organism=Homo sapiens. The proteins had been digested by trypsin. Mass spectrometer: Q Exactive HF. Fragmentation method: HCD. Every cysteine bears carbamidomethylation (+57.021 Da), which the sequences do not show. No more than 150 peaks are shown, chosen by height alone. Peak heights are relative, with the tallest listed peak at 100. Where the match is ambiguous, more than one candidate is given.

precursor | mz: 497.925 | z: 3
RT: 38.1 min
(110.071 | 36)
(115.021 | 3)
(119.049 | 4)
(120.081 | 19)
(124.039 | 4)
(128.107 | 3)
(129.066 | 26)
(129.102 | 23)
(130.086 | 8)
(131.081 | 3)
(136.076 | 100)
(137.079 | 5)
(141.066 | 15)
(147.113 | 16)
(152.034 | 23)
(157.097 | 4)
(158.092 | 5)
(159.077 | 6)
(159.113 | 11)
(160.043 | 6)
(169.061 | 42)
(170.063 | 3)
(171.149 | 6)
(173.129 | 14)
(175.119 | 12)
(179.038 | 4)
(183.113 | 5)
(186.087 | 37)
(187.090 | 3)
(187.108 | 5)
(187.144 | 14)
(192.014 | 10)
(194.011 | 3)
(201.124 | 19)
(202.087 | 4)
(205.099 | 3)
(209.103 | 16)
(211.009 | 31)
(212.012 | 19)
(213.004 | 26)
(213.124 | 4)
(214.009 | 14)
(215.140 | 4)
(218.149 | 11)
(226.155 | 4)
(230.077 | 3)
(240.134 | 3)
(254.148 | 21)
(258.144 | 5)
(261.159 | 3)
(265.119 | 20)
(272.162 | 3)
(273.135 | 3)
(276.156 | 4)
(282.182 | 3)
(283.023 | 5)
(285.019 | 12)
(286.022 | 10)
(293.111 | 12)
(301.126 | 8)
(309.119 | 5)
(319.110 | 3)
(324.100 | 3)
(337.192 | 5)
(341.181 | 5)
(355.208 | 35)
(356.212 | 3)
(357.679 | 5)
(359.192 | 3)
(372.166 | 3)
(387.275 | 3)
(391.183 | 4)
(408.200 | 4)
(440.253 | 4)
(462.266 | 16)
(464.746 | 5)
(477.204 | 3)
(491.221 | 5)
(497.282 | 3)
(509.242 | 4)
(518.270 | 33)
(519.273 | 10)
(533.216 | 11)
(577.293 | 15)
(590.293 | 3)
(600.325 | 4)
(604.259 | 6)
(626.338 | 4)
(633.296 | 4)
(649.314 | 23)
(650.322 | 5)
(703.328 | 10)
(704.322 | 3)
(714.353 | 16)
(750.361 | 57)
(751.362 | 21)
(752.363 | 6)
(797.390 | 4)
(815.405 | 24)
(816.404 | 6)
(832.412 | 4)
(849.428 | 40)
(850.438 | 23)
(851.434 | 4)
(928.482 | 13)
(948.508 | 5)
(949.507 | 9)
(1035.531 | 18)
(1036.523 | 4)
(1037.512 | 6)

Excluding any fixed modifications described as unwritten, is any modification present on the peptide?
Nope.

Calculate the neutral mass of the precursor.
M = (m/z − 1.00728) × 3 = 1490.753 Da.

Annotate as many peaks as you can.
y1 (147.113) | y2 (218.149) | y3 (355.208) | y4 (518.270) | y5 (649.314) | y6 (750.361) | y7 (849.428) | y8 (948.508) | y9 (1035.531) | b2 (186.087) | y1-H2O (129.102) | y1-NH3 (130.086) | y2-NH3 (201.124) | b2-NH3 (169.061) | a2 (158.092) | GT-CO internal (131.081) | GT-H2O internal (141.066) | GT internal (159.077) | SV-CO internal (159.113) | SV internal (187.108) | TL-CO internal (187.144) | HA internal (209.103) | TL internal (215.140) | GTL-H2O internal (254.148) | GTL internal (272.162) | GTLS internal (359.192) | YHA internal (372.166) | TMYH internal (533.216) | H immonium (110.071) | Y immonium (136.076) | Y immonium isotope (137.079) | b2-NH3 isotope (170.063) | b2 isotope (187.090) | y3 isotope (356.212) | y4 isotope (519.273) | y5 isotope (650.322) | y6 isotope (751.362) | y6 2nd isotope (752.363) | y7 isotope (850.438)

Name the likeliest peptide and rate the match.
GQGTLSVVTMYHAK [confident, 99%]

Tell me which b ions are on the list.
b2.

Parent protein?
Complement C3 (C3, P01024), residues 1338 to 1351.